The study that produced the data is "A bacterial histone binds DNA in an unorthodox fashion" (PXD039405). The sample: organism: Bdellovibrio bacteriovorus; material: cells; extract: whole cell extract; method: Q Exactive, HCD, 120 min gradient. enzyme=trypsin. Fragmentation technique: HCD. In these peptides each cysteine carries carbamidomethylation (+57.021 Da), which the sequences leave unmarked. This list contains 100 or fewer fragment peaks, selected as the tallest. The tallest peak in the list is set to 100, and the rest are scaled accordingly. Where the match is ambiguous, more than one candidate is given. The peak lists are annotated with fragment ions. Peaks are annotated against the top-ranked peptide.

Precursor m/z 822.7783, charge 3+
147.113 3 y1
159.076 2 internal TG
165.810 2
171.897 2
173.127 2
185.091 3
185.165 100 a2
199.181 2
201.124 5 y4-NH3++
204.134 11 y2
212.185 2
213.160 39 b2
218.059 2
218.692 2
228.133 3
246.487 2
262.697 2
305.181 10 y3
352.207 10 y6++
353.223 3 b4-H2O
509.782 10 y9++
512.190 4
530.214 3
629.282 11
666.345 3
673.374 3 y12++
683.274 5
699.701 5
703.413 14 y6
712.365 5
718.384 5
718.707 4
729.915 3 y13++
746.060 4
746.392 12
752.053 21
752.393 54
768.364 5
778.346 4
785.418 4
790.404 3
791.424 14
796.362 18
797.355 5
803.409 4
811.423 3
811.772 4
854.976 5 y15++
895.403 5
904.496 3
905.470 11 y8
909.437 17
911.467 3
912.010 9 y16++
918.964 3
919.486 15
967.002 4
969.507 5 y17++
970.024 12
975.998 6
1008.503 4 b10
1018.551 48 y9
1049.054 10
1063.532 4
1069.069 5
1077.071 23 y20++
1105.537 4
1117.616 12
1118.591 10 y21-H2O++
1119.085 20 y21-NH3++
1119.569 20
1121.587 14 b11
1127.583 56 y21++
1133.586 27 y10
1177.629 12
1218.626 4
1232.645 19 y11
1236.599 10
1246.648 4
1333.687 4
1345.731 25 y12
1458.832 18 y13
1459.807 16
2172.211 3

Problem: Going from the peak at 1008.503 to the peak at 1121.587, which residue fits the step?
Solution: Observed 113.084, residue mass 113.084, matched to leucine or isoleucine (L/I).

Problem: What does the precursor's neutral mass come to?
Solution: Neutral mass: 2465.313 Da; formula: (m/z − 1.00728) × 3.

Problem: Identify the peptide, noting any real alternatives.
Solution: LVTGGTDNHLILVDLSDREITGK 99%

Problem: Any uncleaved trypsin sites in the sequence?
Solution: The number of missed sites is 1: after R18.

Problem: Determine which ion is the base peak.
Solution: Ion: a2. m/z: 185.165. Corresponds to the first 2 residues (LV), charge 1+, minus CO.

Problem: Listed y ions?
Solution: y1, y2, y3, y6, y8, y9, y10, y11, y12, y13, y15, y16, y17, y20 and y21.